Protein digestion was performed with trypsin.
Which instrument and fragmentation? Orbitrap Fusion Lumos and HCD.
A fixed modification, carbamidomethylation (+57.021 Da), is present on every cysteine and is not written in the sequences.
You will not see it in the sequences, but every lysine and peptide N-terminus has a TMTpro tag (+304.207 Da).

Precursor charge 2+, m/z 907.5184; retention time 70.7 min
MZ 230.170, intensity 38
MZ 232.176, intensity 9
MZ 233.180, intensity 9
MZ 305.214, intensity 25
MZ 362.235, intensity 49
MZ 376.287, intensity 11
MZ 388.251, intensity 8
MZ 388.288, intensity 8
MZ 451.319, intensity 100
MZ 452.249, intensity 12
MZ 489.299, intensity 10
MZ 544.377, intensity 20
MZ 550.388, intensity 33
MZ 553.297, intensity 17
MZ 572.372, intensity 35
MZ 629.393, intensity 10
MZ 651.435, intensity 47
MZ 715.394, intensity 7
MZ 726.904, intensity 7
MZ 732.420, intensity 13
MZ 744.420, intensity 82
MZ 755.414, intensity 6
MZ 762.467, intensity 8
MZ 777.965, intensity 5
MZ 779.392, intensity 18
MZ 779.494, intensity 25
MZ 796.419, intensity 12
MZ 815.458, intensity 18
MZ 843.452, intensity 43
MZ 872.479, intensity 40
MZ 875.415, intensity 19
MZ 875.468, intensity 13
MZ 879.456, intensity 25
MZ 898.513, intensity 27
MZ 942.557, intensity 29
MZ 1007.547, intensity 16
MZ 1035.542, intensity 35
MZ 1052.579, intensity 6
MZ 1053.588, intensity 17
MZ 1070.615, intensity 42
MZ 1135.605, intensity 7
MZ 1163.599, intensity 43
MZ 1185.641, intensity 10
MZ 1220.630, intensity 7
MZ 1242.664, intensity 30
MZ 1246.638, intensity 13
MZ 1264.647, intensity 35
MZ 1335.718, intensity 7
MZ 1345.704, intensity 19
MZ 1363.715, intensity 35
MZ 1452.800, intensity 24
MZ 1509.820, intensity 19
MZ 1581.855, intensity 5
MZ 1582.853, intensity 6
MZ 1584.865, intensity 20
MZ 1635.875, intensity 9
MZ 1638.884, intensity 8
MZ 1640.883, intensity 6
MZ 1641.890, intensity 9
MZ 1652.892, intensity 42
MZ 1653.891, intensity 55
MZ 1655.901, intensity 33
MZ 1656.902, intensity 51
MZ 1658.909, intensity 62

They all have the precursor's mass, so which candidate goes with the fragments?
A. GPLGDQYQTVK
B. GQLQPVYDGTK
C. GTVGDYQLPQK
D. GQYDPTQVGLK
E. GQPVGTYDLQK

A, i.e. GPLGDQYQTVK.

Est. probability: 0.99
Peaks accounted for:
* 451.319 = y1
* 550.388 = y2
* 651.435 = y3
* 779.494 = y4
* 942.557 = y5
* 1070.615 = y6
* 1185.641 = y7
* 1242.664 = y8
* 1452.800 = y10
* 726.904 = y10 2+
* 362.235 = b1
* 572.372 = b3
* 629.393 = b4
* 744.420 = b5
* 872.479 = b6
* 1035.542 = b7
* 1163.599 = b8
* 1264.647 = b9
* 1363.715 = b10
* 762.467 = y4-NH3
* 1053.588 = y6-NH3
* 1246.638 = b9-H2O
* 1345.704 = b10-H2O
* 544.377 = a3
* 1007.547 = a7
* 1135.605 = a8
* 1335.718 = a10
* 898.513 = p-H2O 2+
* 305.214 = cleaved tag